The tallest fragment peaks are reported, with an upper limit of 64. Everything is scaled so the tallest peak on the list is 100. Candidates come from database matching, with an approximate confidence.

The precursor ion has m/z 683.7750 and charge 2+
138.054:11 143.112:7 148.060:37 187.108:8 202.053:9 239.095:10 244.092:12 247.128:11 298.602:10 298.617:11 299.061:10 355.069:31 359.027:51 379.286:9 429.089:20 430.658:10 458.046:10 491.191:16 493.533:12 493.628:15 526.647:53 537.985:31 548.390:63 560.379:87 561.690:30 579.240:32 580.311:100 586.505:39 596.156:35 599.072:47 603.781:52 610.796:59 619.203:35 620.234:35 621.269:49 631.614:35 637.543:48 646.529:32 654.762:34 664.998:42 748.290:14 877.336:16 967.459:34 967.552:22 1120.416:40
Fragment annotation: 148.060 y1+; 247.128 y2+; 491.191 b6+; 620.234 b7+; 748.290 b8+; 877.336 b9+; 1120.416 b11+
Match: AM[Oxidation]SGGAEQEQDVE
Probability correct: 0.90
Mods: oxidation on M2 | Chemical formula: C52H83N15O26S | Error: +0.0 ppm | Share of listed intensity explained: 12% | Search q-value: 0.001 | Protein: TCP-1 chaperonin subunit zeta (SS50377_10827, V6LZ13) | Precursor neutral mass: 1365.535 Da | Stretches of unproven order: A1-A6, Q10-D11

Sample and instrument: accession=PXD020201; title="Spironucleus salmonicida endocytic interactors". The sample was obtained from Spironucleus salmonicida. The digestion used trypsin. Data acquired on Orbitrap Fusion Lumos.